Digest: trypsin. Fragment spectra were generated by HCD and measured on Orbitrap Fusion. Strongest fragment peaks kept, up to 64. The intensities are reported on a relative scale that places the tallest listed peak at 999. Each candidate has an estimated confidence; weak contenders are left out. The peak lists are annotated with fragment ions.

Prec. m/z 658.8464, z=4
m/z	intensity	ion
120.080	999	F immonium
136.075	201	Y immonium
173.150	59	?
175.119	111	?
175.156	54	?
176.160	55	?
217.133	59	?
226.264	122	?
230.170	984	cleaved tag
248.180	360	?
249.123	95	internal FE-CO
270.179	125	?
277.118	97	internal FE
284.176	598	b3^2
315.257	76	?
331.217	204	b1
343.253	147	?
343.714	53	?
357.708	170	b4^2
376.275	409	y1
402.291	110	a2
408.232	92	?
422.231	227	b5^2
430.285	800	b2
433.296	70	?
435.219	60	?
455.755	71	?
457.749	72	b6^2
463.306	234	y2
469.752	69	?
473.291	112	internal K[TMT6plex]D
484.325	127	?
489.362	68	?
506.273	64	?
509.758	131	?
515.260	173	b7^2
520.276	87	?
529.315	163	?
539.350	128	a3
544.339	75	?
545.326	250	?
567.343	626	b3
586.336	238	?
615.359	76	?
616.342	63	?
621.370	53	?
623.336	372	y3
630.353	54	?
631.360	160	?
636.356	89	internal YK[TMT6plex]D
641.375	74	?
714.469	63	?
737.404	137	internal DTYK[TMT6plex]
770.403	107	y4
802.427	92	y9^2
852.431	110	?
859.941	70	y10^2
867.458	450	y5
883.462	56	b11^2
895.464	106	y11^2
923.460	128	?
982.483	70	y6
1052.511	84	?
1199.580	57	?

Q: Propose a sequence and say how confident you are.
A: [TMT6plex]-TVHFEADTYK[TMT6plex]DPFC[Carbamidomethyl]SK[TMT6plex] - very strong, 99%

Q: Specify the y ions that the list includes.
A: y1, y2, y3, y4, y5, y6, y9, y10 and y11.

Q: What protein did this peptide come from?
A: Calmin (CLMN, Q96JQ2), residues 425 to 440.

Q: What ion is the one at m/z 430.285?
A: You are looking at b2 at m/z 430.285, which corresponds to the first 2 residues (TV), charge 1+.

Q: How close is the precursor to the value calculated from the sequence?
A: The m/z calculates to 658.8476, so the error is -1.8 ppm.